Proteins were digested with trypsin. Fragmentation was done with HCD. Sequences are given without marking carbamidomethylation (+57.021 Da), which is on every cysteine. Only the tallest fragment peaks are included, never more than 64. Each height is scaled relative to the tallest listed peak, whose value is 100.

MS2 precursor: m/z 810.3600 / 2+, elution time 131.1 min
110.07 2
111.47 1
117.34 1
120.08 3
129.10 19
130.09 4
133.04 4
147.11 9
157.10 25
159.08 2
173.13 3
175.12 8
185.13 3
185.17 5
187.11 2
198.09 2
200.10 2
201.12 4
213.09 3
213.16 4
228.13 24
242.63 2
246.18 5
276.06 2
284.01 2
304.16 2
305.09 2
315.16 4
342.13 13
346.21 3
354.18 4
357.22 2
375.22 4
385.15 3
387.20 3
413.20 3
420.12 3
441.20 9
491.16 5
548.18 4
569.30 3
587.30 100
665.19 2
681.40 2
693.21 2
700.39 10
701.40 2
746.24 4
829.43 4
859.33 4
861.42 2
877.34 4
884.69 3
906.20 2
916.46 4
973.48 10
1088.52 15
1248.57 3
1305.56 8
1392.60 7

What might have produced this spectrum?
(+43.01)-LASGCDGSEIPDEVK [0.90]

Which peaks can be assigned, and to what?
y_1 147.11 | y_2 246.18 | y_3 375.22 | y_5 587.30 | y_6 700.39 | y_7 829.43 | y_8 916.46 | y_9 973.48 | y_10 1088.52 | y_12 1305.56 | y_13 1392.60 | b_1 157.10 | b_2 228.13 | b_3 315.16 | y_1-17 130.09 | y_3-18 357.22 | y_5-18 569.30 | b_4-18 354.18 | a_1 129.10 | internal AS 159.08 | internal PD 213.09 | internal CD 276.06 | internal SGC 305.09 | internal PDE 342.13 | internal PDEV 441.20 | imm C(cam) 133.04